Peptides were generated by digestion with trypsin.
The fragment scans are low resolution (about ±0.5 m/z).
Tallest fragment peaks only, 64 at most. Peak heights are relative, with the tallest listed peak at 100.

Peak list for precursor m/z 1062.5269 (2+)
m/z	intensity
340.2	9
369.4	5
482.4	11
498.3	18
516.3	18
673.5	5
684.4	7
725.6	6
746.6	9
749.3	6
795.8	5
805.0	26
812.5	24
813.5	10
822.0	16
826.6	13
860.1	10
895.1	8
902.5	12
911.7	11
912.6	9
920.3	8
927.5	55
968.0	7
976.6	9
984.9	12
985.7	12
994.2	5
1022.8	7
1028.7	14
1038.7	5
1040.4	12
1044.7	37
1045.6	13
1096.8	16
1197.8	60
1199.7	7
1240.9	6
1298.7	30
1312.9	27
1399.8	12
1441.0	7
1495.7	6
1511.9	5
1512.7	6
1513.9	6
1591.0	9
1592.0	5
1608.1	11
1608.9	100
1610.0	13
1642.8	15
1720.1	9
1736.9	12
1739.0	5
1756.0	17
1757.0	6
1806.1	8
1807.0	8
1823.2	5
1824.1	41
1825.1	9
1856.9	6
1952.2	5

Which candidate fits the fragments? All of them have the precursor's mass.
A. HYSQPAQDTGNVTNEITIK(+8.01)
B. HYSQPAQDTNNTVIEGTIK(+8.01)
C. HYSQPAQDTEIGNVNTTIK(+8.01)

Answer: A
In terms of matched b and y ions, the counts are 29 for A, 20 for B and 21 for C.

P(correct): 99%
Peak identities: y3 at 369.4, y4 at 482.4, b4-H2O at 498.3, b4 at 516.3, b6 at 684.4, y6 at 725.6, y15^2 at 805.0, b7 at 812.5, b7 13C at 813.5, b15^2 at 822.0, y7 at 826.6, y16-H2O^2 at 860.1, b8 at 927.5, y18^2 at 994.2, y9-NH3 at 1022.8, b9 at 1028.7, y10 at 1096.8, y11 at 1197.8, b11 at 1199.7, b12 at 1298.7, y12 at 1312.9, b13 at 1399.8, y13 at 1441.0, b14-H2O at 1495.7, y14 at 1511.9, b14 at 1513.9, y15-H2O at 1591.0, y15 at 1608.9, y15 13C at 1610.0, b15 at 1642.8, y16 at 1736.9, b16-NH3 at 1739.0, b16 at 1756.0, b16 13C at 1757.0, y17-H2O at 1806.1, y17 at 1824.1, y17 13C at 1825.1, b17 at 1856.9, b18-H2O at 1952.2